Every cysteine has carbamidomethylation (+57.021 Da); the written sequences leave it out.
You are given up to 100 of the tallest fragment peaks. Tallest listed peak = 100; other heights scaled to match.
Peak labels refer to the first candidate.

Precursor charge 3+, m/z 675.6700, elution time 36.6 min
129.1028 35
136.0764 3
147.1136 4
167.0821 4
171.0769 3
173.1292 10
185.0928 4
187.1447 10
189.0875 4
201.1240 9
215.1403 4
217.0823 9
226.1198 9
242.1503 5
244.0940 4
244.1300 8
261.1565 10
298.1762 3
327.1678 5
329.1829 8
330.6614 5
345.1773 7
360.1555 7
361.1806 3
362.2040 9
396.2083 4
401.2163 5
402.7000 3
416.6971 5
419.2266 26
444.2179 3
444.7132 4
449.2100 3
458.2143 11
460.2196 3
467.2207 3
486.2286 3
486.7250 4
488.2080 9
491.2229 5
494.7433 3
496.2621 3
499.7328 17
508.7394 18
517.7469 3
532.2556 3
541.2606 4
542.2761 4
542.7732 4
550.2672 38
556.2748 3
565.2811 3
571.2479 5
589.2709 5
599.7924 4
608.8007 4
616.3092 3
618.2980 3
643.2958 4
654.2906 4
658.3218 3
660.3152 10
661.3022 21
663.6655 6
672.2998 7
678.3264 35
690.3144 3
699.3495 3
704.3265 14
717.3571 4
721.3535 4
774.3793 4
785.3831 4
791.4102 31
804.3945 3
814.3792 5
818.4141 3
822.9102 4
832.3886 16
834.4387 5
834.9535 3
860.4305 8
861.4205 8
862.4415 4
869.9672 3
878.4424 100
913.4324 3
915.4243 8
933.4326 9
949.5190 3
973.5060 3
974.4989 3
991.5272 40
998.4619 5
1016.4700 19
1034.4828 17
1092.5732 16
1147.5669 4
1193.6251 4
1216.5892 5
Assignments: 878.4424 is y8; 991.5272 is y9; 550.2672 is y5; 129.1028 is y1-H2O; 678.3264 is y6; 791.4102 is y7; 419.2266 is y4; 661.3022 is y6-NH3; 1016.4700 is b9-H2O; 508.7394 is b9-H2O++; 1034.4828 is b9; 1092.5732 is y10; 832.3886 is b7; 704.3265 is b6; 458.2143 is b8-H2O++; 261.1565 is y2; 173.1292 is int. IS-CO; 660.3152 is y6-H2O; 187.1447 is int. TI-CO; 933.4326 is b8; 201.1240 is int. IS; 362.2040 is y3; 217.0823 is b2; 244.1300 is y2-NH3; 915.4243 is b8-H2O; 329.1829 is int. SLQ; 860.4305 is y8-H2O; 861.4205 is y8-NH3; 360.1555 is int. PFD; 345.1773 is b3; 401.2163 is y4-H2O; 1216.5892 is b11-H2O; 416.6971 is b7++; 242.1503 is int. LQ; 327.1678 is b3-H2O; 330.6614 is y6-H2O++; 814.3792 is b7-H2O; 215.1403 is int. TI; 244.0940 is int. DQ; 608.8007 is b11-H2O++; 147.1136 is y1; 774.3793 is y7-NH3; 1193.6251 is y11; 396.2083 is y7++; 1147.5669 is b10; 189.0875 is a2; 690.3144 is int. PFDQTT; 467.2207 is b8++; 974.4989 is y9-NH3; 804.3945 is a7; 496.2621 is y9++; 532.2556 is y5-H2O; 565.2811 is b10-H2O++; 517.7469 is b9++
Sequence: TDKPFDQTTISLQMGTNK
Conf.: 99%
PTMs: none
Elemental formula: C86H141N23O31S
Monoisotopic mass: 2023.9885 Da
Matched intensity: 78%
Bonds covered: 14 of 17

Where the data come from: organism=Homo sapiens. Fragmented by HCD.